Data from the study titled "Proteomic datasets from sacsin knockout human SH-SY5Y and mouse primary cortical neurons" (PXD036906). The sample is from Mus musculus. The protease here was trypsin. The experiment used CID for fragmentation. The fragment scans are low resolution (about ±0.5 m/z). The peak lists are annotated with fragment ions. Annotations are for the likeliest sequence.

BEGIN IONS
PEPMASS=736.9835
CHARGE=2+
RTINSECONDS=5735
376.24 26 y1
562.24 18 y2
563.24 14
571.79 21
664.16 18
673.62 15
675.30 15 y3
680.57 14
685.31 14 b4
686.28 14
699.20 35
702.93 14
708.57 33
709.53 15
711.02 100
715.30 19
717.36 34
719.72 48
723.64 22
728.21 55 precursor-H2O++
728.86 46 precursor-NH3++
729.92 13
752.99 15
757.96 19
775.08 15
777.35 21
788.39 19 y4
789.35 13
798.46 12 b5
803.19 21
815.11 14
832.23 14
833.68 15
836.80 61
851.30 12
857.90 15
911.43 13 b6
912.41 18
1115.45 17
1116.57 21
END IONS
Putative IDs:
* [TMT6plex]-QLTLLLWK[TMT6plex] (confident, 98%)
Molecular formula: C66[13C]8H123N13[15N]2O15
Theoretical neutral mass: 1471.9532 Da
Mass error: -0.5 ppm
Backbone bonds with an ion: 4 of 7
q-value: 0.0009
Taxon: Mus musculus
Order not fixed by the main ion series: Q1-L4